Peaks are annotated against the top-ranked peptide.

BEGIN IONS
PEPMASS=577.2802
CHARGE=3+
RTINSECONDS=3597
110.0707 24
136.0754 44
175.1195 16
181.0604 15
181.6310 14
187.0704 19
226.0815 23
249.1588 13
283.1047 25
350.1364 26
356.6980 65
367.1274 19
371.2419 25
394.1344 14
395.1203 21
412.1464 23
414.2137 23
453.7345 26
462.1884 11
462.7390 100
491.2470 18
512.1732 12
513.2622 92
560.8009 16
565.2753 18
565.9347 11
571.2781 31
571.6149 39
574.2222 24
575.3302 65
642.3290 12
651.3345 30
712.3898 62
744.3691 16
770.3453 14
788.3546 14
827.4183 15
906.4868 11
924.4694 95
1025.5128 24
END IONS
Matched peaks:
175.12  y(1)
371.24  y(3)
575.33  y(5)
712.39  y(6)
356.70  y(6)^2
827.42  y(7)
414.21  y(7)^2
924.47  y(8)
462.74  y(8)^2
1025.51  y(9)
513.26  y(9)^2
651.33  y(11)^2
744.37  y(13)^2
453.73  y(8)-H2O^2
560.80  y(10)-H2O^2
642.33  y(11)-H2O^2
226.08  b(2)-NH3
283.10  b(3)-NH3
412.15  b(4)-NH3
574.22  b(5)-H2O
788.35  b(7)-H2O
571.28  prec-H2O^3
187.07  GE internal
350.14  GEY internal
110.07  imm(H)
136.08  imm(Y)
571.61  prec-H2O^3 isotope
Potential peptides:
1. QNGEYLTPDHGFPVR | 0.99
Molecular formula: C77H112N22O24
Explained intensity: 84%
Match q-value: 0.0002
Peptide ends: one end was not made by the enzyme
Stretches of unproven order: Q1-N2, G3-E4, Y5-L6, G11-F12, P13-V14

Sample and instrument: Origin (species): Arabidopsis thaliana. Experimental condition: genotype: DCS2 overexpression (YFP tag); treatment: immunoprecipitation bait DCS2 (YFP tag). enzyme=trypsin. Acquisition details: instrument Orbitrap Fusion, fragmentation HCD.